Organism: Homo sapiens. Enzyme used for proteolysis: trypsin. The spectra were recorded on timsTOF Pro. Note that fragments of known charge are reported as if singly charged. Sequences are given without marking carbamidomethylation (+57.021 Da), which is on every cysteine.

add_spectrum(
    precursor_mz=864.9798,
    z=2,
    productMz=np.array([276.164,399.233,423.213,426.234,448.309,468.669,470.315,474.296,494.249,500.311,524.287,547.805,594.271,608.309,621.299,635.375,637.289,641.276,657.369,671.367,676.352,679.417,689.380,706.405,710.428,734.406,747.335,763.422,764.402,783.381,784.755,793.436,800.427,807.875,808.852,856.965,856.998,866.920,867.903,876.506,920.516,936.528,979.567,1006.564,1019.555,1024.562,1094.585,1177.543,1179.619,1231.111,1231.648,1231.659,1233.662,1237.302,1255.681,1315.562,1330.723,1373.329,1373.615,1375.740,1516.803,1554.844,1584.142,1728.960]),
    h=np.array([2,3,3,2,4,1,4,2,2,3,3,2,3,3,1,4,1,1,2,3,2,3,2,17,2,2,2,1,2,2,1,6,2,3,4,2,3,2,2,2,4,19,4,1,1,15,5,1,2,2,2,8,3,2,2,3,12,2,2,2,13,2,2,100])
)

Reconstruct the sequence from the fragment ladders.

Precursor: m/z 864.9798; charge: 2+; neutral mass: 1727.945 Da.

Reading from the C-terminal end, the y series starts at water plus a proton (19.018):
y2 276.164: +257.146 = tentatively E + K, or R + T, order unknown
y4 474.296: +198.132 = perhaps V + V
y6 710.428: +236.132 = tentatively H + V, order unknown
y8 936.528: +226.100 = tentatively E + P, order unknown
y10 1094.585: +158.057 = tentatively A + S, or G + T, order unknown
y11 1231.659: +137.074 = H
y12 1330.723: +99.064 = V
y13 1516.803: +186.080 = W
The last y ion falls 212.15 short of MH+, which corresponds to tentatively L/I + V, order unknown

The b ions, taken from the N-terminus, build up from a proton (1.007):
b 399.233: +398.226 = an unread stretch
b 635.375: +236.142 = tentatively H + V, order unknown
b 706.405: +71.030 = A
b 793.436: +87.031 = S
b 1554.844: +761.408 = an unread stretch
From the last b ion to the whole peptide (MH+ - H2O): 156.10 = R

b 1554.844 plus y 276.164 differs from the neutral mass plus two protons by 101.05 = T

Combined: [212.15 Da]WVHAS[226.100 Da][236.132 Da][198.132 Da]TR. These steps give only the mass of each gap.

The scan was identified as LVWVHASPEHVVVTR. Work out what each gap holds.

212.15 = LV (calculated 212.152)
226.100 = PE (calculated 226.095)
236.132 = HV (calculated 236.127)
198.132 = VV (calculated 198.137)
Calculated mass 1727.947 Da; observed 1727.945 Da.

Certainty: very high, 99%
Ions assigned: 276.16 y2; 399.23 b3; 423.21 internal-WVH; 474.30 y4; 494.25 internal-WVHA; 547.81 y10++; 635.38 b5; 706.41 b6; 710.43 y6; 793.44 b7; 936.53 y8; 1094.59 y10; 1231.66 y11; 1255.68 b11; 1330.72 y12; 1516.80 y13; 1554.84 b14; 1728.96 precursor